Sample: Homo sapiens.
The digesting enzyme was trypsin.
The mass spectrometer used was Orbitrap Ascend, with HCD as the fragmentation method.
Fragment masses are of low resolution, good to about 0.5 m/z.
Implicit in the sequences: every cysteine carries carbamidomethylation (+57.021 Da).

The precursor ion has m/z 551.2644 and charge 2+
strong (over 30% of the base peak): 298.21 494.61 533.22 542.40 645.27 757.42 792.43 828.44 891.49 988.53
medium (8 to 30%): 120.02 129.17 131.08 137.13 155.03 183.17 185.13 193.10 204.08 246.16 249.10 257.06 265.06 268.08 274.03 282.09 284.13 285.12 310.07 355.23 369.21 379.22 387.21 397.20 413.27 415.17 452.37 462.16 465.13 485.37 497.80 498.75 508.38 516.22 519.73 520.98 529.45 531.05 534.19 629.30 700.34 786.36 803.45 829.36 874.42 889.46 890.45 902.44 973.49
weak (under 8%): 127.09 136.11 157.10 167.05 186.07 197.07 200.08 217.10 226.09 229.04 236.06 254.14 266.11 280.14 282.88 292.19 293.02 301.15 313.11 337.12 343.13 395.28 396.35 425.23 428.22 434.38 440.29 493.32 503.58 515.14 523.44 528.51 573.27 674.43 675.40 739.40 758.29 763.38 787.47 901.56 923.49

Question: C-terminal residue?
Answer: That is arginine (R).

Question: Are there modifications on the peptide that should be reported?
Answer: Yes. What should be reported: a heavy SILAC label on R10.

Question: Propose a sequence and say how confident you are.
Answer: LCAGASEDIR(+10) (high, 99%)

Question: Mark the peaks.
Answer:
y_1: 185.13
y_2: 298.21
y_3: 413.27
y_5: 629.30
y_6: 700.34
y_7: 757.42
y_7²⁺: 379.22
y_8: 828.44
y_9: 988.53
y_9²⁺: 494.61
b_2: 274.03
y_1-H2O: 167.05
y_2-H2O: 280.14
y_3-H2O: 395.28
y_7-H2O: 739.40
b_8-H2O: 786.36
a_2: 246.16
a_9: 889.46
y_7 13C: 758.29
b_8-H2O 13C: 787.47
y_8 13C: 829.36

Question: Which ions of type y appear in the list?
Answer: y1, y2, y3, y5, y6, y7, y8 and y9.

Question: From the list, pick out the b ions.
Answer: b2.

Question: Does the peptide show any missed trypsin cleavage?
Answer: The peptide contains none.